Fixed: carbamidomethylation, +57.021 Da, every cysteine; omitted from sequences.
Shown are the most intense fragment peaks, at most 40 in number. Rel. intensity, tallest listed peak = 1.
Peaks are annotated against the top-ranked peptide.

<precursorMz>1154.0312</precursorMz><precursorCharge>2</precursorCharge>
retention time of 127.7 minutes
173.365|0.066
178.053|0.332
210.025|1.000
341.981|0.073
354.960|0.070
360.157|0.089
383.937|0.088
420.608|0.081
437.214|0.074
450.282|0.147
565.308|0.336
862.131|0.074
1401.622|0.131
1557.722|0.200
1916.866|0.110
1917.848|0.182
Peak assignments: 360.157: internal PFD, 450.282: y3, 565.308: y4, 1401.622: y12, 1557.722: y14, 1916.866: y17
Call: DFKPFDGVSGFSDVEN(+0.98)DRFK (confidence 90%)
Chemical formula: C104H147N25O35; Error: -0.6 ppm; Intensity explained: 33%; Backbone bonds with an ion: 5 of 19; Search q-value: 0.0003; Observed mass: 2306.048 Da; Stretches of unproven order: D1-K3, P4-D6, G7-V8, S9-N16, R18-K20

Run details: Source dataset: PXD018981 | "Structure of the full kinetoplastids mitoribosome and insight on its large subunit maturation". The study covers Leishmania tarentolae and Trypanosoma cruzi cruzi. The proteins had been digested by trypsin. MS2 spectra: HCD, acquired on Q Exactive.